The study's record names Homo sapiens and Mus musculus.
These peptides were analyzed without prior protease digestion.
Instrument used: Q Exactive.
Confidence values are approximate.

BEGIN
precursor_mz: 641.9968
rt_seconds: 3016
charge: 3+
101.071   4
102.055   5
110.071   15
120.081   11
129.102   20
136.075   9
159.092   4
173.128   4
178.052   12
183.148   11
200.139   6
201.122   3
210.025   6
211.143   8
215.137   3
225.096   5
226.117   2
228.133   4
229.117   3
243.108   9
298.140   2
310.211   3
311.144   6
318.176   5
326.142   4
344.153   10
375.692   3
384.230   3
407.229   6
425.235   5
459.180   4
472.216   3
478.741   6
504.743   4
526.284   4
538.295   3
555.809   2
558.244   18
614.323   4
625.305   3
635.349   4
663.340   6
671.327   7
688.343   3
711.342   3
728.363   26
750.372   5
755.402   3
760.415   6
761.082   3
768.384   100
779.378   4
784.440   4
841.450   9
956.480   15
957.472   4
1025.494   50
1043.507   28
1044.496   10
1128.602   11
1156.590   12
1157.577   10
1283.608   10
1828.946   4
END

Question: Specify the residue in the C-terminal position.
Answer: Serine, i.e. S.

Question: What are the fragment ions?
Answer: 768.384 is y7, 1025.494 is b9-H2O, 1043.507 is b9, 728.363 is b6, 558.244 is y5, 956.480 is b8, 110.071 is imm H, 1156.590 is b10, 183.148 is int(LP-CO), 1128.602 is a10, 344.153 is y3, 243.108 is y2, 841.450 is b7, 211.143 is int(LP), 671.327 is y6, 663.340 is int(PLVDTH), 478.741 is b8^2, 200.139 is a2, 102.055 is imm E, 225.096 is y2-H2O, 750.372 is y7-H2O, 425.235 is int(PLVD), 459.180 is y4, 326.142 is y3-H2O, 526.284 is int(PLVDT), 173.128 is int(SL-CO), 614.323 is b5, 228.133 is b2, 375.692 is y7-H2O^2, 711.342 is b6-NH3, 310.211 is int(PLV), 229.117 is int(LD), 384.230 is b3, 201.122 is int(SL)

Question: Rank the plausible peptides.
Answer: NLRETNLDSLPLVDTHS - 0.99

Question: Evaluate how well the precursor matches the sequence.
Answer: The m/z should be 641.9972 in theory, so the error is -0.6 ppm.

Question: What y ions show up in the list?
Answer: y2, y3, y4, y5, y6 and y7.

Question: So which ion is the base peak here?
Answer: The peak at m/z 768.384 is the ion y7, which here means the last 7 residues (PLVDTHS), charge 1+.